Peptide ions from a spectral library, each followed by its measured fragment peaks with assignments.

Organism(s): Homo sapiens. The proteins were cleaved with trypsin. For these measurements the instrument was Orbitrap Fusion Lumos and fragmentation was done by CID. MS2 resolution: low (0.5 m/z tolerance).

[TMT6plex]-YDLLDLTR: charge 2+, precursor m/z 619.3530
{175.1, 1}
{230.2, 4}
{248.2, 2}
{259.2, 3} y2-NH3
{276.2, 1} y2
{310.2, 2}
{345.2, 2}
{354.2, 1}
{365.2, 2} a1
{371.2, 2} y3-H2O
{372.2, 2} y3-NH3
{389.2, 58} y3
{390.2, 6} y3 isotope
{393.2, 4} b1
{411.2, 1}
{473.2, 1}
{490.4, 1}
{504.4, 3} y4
{508.2, 43} b2
{509.1, 6} b2 isotope
{523.1, 1}
{532.3, 4}
{571.3, 1}
{580.2, 5}
{585.8, 3}
{588.3, 4}
{589.1, 1}
{593.3, 3} a3
{596.3, 2}
{597.6, 12}
{599.4, 2} y5-H2O
{601.6, 5}
{603.0, 1}
{604.7, 2}
{607.5, 2}
{610.4, 11} p-H2O²⁺
{706.4, 1}
{730.4, 31} y6
{731.4, 5} y6 isotope
{734.5, 9} b4
{735.5, 1} b4 isotope
{751.5, 2}
{845.6, 10} y7
{848.5, 2}
{849.6, 100} b5
{962.7, 11} b6
{1008.6, 4}
{1019.8, 3}
{1045.6, 3} b7-H2O
{1062.5, 1}
{1063.7, 8} b7
{1079.5, 8}
{1080.5, 13}
{1081.6, 5}
{1082.5, 4}
{1083.8, 6}
Certainty: 0.99

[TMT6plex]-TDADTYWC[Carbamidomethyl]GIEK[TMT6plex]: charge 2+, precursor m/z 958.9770
{376.3, 35} y1
{446.2, 53} b2
{505.3, 24} y2
{517.2, 11} b3
{618.3, 7} y3
{631.2, 6}
{632.3, 94} b4
{633.3, 12} b4 isotope
{650.3, 6}
{675.4, 33} y4
{689.3, 7}
{733.4, 21} b5
{818.3, 7} y5-NH3
{835.4, 45} y5
{868.4, 10}
{878.5, 13} b6-H2O
{880.1, 8}
{880.9, 8}
{886.3, 6}
{896.4, 36} b6
{905.7, 6}
{913.5, 18}
{923.0, 11}
{923.6, 11}
{927.0, 20}
{928.1, 7}
{929.3, 6}
{932.0, 6}
{936.1, 5}
{937.2, 33}
{938.9, 5}
{941.3, 23}
{950.1, 50} p-H2O²⁺
{1021.7, 58} y6
{1054.6, 7} a7
{1082.6, 24} b7
{1151.7, 6}
{1184.8, 30} y7
{1210.7, 6}
{1214.6, 5} a8
{1242.6, 23} b8
{1267.6, 7} y8-H2O
{1285.6, 100} y8
{1286.7, 26} y8 isotope
{1299.6, 9} b9
{1313.7, 5}
{1384.7, 9} a10
{1400.6, 17} y9
{1412.6, 19} b10
{1413.7, 6} b10 isotope
{1471.7, 49} y10
{1472.7, 11} y10 isotope
{1541.7, 33} b11
{1542.6, 8} b11 isotope
{1559.6, 9}
{1586.7, 15} y11
{1687.8, 16}
{1742.6, 5}
{1744.4, 5}
{1758.8, 15}
{1759.8, 39}
{1760.8, 13}
{1761.8, 20}
{1762.8, 23}
Certainty: 0.99